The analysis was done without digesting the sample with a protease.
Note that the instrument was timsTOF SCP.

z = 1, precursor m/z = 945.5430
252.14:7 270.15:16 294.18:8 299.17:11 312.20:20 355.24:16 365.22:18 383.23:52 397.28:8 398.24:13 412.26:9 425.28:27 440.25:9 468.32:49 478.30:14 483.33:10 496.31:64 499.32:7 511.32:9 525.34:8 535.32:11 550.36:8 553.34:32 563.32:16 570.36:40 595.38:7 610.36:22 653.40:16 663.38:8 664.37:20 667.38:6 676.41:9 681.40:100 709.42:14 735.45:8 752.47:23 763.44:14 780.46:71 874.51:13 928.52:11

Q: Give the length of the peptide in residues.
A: Length: 9 residues.

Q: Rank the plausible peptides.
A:
* APTLLGQVF - 99%

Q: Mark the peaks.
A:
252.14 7 ?
270.15 16 b3
294.18 8 PTL-H2O internal
299.17 11 LGQ internal
312.20 20 PTL internal
355.24 16 a4
365.22 18 b4-H2O
383.23 52 b4
397.28 8 ?
398.24 13 LGQV internal
412.26 9 LLGQ internal
425.28 27 PTLL internal
440.25 9 ?
468.32 49 a5
478.30 14 b5-H2O
483.33 10 ?
496.31 64 b5
499.32 7 ?
511.32 9 ?
525.34 8 a6
535.32 11 b6-H2O
550.36 8 ?
553.34 32 b6
563.32 16 y5
570.36 40 ?
595.38 7 ?
610.36 22 PTLLGQ internal
653.40 16 a7
663.38 8 b7-H2O
664.37 20 b7-NH3
667.38 6 ?
676.41 9 y6
681.40 100 b7
709.42 14 ?
735.45 8 ?
752.47 23 a8
763.44 14 b8-NH3
780.46 71 b8
874.51 13 y8
928.52 11 precursor-NH3

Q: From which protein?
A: Rho guanine nucleotide exchange factor 40 (ARHGEF40, Q8TER5), residues 25 to 33.

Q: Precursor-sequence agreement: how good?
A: From the calculated m/z, 945.5404, an error of +2.8 ppm follows.

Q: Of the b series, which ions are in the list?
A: b3, b4, b5, b6, b7 and b8.

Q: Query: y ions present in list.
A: y5, y6 and y8.